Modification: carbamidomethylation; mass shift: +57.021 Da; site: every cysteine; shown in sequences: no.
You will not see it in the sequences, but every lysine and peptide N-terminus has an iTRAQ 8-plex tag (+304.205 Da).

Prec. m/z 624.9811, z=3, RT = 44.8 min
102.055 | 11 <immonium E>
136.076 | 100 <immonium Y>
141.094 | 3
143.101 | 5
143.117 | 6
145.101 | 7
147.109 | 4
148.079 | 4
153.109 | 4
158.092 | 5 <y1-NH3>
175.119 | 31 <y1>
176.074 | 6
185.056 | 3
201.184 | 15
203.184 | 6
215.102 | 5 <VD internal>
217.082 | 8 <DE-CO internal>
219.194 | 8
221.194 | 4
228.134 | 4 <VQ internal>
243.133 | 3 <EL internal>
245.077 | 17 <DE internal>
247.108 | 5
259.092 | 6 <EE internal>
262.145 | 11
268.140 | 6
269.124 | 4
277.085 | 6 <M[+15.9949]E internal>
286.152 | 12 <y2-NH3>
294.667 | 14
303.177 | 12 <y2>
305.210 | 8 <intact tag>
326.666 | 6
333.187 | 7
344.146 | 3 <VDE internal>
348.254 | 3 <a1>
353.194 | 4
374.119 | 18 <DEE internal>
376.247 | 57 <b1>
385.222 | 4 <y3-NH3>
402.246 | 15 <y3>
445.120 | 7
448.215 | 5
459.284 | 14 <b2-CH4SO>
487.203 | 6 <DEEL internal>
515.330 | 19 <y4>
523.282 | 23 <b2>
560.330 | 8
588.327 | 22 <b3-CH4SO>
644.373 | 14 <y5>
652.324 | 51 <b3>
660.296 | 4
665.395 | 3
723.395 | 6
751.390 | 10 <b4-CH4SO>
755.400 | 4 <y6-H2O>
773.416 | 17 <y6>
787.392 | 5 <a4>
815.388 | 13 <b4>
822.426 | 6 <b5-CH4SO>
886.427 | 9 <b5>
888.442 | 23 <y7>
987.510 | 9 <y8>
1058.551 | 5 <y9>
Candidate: AM[+15.9949]EYAVDEELVQR
Match probability: 99%
PTMs: oxidation on M2 | Error: -1.4 ppm | Bond coverage: 12 of 12 | Protein match: SNF2 histone linker PHD RING helicase (Shprh, A0A8I6A1C4)

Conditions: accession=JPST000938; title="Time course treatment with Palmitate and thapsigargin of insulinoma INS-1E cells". Species of origin: Rattus rattus. Conditions of this sample: material: INS-1E insulinoma cells; strain: INS-1E. Proteolytic enzyme: trypsin. The instrument in this experiment was LTQ Orbitrap Velos; ions were fragmented by HCD.